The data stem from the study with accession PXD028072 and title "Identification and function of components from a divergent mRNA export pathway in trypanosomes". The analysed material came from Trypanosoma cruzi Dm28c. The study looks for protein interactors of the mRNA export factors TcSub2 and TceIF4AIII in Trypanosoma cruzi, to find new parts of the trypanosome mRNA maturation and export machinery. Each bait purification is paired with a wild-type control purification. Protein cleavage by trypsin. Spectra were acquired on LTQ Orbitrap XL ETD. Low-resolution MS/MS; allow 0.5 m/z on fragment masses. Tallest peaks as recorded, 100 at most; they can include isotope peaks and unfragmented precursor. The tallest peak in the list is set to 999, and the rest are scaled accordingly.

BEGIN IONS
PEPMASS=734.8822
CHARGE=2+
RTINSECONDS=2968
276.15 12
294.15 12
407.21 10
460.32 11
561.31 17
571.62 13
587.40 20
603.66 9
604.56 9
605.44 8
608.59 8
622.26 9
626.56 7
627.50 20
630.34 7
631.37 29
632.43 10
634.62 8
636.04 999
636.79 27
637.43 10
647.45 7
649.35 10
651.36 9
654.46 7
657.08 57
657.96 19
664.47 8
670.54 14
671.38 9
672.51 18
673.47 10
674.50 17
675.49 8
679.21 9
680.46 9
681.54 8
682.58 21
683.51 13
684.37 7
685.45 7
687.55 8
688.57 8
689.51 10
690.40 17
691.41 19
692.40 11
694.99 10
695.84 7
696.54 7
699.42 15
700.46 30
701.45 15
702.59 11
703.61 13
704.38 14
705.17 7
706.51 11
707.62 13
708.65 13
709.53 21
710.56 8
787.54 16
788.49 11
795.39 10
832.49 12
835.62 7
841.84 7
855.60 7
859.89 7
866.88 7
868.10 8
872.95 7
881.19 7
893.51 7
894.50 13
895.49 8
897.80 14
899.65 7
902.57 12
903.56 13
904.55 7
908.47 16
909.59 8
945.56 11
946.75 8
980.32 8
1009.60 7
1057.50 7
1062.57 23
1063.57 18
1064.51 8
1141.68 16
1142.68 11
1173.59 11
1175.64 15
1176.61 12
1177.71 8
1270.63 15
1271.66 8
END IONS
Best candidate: GVHLC[Carbamidomethyl]DLLTSPTR
Confidence: good
PTMs: carbamidomethylation on C5
Elemental formula: C62H105N19O20S
Mass error: -0.4 ppm
Explained intensity: 4%
Observed mass: 1467.750 Da
Stretches of unproven order: G1-V2, H3-L4, C5-R13
Peak labels: y11 2+ 657.08; y9 1062.57; y9 iso1 1063.57